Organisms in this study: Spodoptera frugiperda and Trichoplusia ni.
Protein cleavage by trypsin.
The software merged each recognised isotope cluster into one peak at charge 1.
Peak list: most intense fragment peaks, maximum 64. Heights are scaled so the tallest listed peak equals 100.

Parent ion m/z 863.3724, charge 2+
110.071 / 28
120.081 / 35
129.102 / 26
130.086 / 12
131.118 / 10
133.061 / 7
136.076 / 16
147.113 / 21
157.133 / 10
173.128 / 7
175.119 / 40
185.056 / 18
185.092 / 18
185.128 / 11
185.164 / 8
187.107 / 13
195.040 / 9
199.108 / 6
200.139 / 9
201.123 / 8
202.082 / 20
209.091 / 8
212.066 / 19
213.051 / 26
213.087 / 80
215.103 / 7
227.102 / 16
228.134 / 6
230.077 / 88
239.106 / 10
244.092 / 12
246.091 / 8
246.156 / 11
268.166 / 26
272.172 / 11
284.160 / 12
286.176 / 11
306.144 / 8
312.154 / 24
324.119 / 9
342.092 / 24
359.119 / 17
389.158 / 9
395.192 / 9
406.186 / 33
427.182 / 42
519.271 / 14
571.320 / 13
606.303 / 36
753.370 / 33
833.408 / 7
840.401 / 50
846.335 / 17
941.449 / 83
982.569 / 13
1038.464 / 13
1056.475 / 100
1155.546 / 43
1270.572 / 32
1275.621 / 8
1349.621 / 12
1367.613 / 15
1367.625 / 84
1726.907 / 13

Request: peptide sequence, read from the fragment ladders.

Precursor: m/z 863.3724; charge: 2+; neutral mass: 1724.730 Da.

Beginning at water plus a proton (19.018), read the y ions from the C-terminus:
y1 175.119: +156.101 = R
y2 246.156: +71.037 = A
y3 406.186: +160.030 = C(+57.02)
y4 519.271: +113.085 = L/I
y5 606.303: +87.032 = S
y6 753.370: +147.067 = F
y7 840.401: +87.031 = S
y8 941.449: +101.048 = T
y9 1056.475: +115.026 = D
y10 1155.546: +99.071 = V
y11 1270.572: +115.026 = D
y12 1367.625: +97.053 = P
From the last y ion to the intact peptide (MH+): 358.11 = a gap, not read here

Start at 1.007 (a proton) and follow the b series from the N-terminus:
b2 230.077: +229.070 = possibly D + N (order not shown)
b3 359.119: +129.042 = E

Result: [gap 229.070]EPDVDTSFSLC(+57.02)AR, incomplete where a mass is shown. L is written for L/I.

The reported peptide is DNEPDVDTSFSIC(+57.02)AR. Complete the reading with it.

DN accounts for the 229.070 gap (calc. 229.070).
Whole peptide: calculated 1724.731 Da, measured 1724.730.

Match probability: 99%
Ions assigned: 175.119 [y1 +R]; 246.156 [y2 +A]; 406.186 [y3 +C(+57.02)]; 519.271 [y4 +I]; 606.303 [y5 +S]; 753.370 [y6 +F]; 840.401 [y7 +S]; 941.449 [y8 +T]; 1056.475 [y9 +D]; 1155.546 [y10 +V]; 1270.572 [y11 +D]; 1367.625 [y12 +P]; 230.077 [b2 +DN]; 359.119 [b3 +E]; 389.158 [y3-17]; 1038.464 [y9-18]; 1349.621 [y12-18]; 212.066 [b2-18]; 213.051 [b2-17]; 342.092 [b3-17]; 202.082 [a2]; 173.128 [SI-28 internal]; 185.092 [PD-28 internal]; 187.107 [DV-28 internal]; 199.108 [EP-28 internal]; 201.123 [SI internal]; 209.091 [EP-18 internal]; 213.087 [PD internal]; 215.103 [DV internal]; 227.102 [EP internal]; 244.092 [NE internal]; 312.154 [PDV internal]; 427.182 [PDVD internal]; 120.081 [imm. F]